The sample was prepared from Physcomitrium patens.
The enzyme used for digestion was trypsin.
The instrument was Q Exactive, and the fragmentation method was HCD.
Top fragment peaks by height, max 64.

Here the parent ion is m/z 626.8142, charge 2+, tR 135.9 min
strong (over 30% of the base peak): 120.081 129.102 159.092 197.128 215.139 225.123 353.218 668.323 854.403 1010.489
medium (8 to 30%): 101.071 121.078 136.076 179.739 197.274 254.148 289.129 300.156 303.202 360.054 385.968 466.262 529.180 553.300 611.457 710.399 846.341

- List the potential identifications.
  ELGVWDSYGVK
Assignment confidence: 99%

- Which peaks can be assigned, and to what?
  a2 215.139 | y7 854.403 | y1-H2O 129.102 | b2-H2O 225.123 | y6 668.323 | y9 1010.489 | imm(W) 159.092 | y5 553.300 | b3 300.156 | imm(Y) 136.076 | y4 466.262 | y3 303.202